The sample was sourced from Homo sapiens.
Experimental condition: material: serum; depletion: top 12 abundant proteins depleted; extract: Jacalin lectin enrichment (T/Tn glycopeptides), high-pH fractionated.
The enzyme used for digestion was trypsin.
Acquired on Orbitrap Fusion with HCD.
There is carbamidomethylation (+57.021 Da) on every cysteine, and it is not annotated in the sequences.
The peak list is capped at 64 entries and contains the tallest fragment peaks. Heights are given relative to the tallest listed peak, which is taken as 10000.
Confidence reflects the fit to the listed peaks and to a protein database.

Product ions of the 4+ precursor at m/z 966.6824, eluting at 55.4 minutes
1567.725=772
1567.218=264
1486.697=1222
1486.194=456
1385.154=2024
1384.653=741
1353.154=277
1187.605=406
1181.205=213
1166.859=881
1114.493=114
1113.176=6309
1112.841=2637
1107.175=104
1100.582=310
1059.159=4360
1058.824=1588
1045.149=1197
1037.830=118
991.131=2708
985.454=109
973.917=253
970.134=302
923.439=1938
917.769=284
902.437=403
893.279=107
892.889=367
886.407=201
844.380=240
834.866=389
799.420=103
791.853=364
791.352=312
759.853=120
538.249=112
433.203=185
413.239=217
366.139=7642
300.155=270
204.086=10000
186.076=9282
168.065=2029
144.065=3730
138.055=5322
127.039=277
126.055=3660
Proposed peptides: unknown
Neutral mass: 3862.700 Da